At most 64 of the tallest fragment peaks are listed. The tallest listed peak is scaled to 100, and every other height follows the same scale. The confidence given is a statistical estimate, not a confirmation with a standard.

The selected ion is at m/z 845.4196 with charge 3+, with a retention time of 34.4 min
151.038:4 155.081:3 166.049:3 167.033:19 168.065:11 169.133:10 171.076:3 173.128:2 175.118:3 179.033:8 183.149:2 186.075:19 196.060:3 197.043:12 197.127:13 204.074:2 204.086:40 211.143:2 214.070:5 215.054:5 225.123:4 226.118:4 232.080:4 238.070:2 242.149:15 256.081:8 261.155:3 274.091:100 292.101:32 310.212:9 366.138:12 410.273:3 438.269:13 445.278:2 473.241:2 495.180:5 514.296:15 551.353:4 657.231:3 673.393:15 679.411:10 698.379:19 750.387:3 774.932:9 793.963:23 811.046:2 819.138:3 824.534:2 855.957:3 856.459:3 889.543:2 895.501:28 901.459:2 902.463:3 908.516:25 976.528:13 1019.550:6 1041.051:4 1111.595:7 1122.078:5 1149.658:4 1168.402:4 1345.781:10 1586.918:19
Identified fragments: 261.155 -> y3+ +GGK | 514.296 -> y6+ +PGV | 698.379 -> y8+ +PS | 908.516 -> y10+ +PL | 1149.658 -> y12+ +LQ | 1345.781 -> y14+ +PV | 673.393 -> y14++ | 242.149 -> b2+ +LQ | 438.269 -> b4+ +PV | 551.353 -> b5+ +L | 679.411 -> b6+ +Q | 889.543 -> b8+ +PL | 1019.550 -> y11-NH3+ | 225.123 -> b2-NH3+ | 410.273 -> a4+ | 168.065 -> ox HexNAc-2H2O | 186.075 -> ox HexNAc-H2O | 204.086 -> ox HexNAc | 274.091 -> ox NeuAc-H2O | 292.101 -> ox NeuAc | 366.138 -> ox HexHexNAc | 657.231 -> ox HexHexNAcNeuAc | 793.963 -> Y0++ | 895.501 -> Y1++ | 1586.918 -> Y0+ | 155.081 -> int PG | 169.133 -> int PV-CO | 183.149 -> int PL-CO | 197.127 -> int PV | 211.143 -> int PL | 226.118 -> int QP | 310.212 -> int PVL
Call: LQPVLQPLPS[Glycan:O-HexNAc1Hex1NeuAc2]PGVGGK, probability 90%
Formula: C109H180N22O46
Precursor error: -2.1 ppm
Explained intensity: 75%
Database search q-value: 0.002
Observed mass: 2533.237 Da

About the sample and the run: Enzyme used for proteolysis: trypsin. Note that fragmentation was by HCD.